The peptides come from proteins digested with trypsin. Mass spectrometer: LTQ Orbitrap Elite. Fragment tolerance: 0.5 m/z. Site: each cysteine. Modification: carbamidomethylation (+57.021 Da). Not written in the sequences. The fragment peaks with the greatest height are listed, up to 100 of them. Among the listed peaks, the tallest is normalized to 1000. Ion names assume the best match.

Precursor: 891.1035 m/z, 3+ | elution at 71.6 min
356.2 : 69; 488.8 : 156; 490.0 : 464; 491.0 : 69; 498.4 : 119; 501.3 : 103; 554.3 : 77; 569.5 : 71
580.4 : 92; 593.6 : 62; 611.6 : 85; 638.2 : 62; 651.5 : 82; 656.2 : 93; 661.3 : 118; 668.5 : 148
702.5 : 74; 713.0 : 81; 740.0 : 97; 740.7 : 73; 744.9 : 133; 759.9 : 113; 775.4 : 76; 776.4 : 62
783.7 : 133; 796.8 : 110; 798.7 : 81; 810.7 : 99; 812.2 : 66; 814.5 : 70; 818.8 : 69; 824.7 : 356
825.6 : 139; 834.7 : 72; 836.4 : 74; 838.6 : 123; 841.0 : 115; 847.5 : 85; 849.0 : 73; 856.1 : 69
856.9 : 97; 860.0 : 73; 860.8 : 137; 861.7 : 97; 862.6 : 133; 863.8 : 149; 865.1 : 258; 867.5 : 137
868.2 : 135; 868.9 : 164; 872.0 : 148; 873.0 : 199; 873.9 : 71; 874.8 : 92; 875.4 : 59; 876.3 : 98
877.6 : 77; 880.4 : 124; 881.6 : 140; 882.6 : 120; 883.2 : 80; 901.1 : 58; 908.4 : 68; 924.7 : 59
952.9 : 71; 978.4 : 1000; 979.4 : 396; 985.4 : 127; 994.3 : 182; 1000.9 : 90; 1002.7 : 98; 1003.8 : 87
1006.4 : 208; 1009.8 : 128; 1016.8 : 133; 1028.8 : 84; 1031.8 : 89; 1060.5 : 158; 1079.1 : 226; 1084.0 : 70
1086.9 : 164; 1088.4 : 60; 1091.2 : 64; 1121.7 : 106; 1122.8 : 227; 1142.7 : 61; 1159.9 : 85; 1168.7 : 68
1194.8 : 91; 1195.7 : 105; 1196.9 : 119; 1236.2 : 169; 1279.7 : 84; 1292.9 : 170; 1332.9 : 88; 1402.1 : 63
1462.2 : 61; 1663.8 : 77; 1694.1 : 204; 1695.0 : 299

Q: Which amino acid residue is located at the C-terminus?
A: Arginine [R].

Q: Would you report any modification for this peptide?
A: Nope.

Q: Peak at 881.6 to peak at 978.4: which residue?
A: The step is 96.8; proline (P) has residue mass 97.1 and matches it.

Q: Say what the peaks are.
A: 978.4 [y7] | 490.0 [y7^2] | 979.4 [y7 isotope] | 824.7 [b11] | 1122.8 [b15] | 1006.4 [b24^2] | 1694.1 [b21] | 1292.9 [b17] | 668.5 [b9] | 881.6 [y6] | 825.6 [b11 isotope] | 867.5 [y15^2] | 1009.8 [b14] | 838.6 [b21-18^2] | 498.4 [b7] | 661.3 [y4] | 1002.7 [y19^2] | 1194.8 [y9] | 611.6 [b8] | 554.3 [y8^2] | 775.4 [y13^2] | 593.6 [b8-18] | 638.2 [b17-18^2]

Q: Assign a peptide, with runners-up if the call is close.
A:
1. GAAVGAAIGGVGGALIGNASEPGYCYYR	99%